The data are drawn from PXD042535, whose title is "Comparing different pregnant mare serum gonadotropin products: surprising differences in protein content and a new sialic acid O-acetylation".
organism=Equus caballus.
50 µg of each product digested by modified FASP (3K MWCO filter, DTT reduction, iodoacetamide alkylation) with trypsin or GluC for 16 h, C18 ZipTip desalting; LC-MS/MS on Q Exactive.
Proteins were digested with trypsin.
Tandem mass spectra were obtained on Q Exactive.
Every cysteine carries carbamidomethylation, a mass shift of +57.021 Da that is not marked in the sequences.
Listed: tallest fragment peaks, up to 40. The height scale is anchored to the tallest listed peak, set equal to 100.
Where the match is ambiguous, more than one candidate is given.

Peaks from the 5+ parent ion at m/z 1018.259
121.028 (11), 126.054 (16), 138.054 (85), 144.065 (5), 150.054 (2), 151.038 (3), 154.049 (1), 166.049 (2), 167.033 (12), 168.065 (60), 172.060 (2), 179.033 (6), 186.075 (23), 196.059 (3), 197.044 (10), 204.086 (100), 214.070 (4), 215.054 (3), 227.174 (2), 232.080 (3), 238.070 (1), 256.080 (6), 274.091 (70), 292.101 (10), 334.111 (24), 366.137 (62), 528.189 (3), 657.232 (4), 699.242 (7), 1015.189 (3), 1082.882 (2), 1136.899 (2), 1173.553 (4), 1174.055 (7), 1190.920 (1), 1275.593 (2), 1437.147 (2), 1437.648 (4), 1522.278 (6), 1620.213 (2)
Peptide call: unidentified
Neutral mass: 5086.259 Da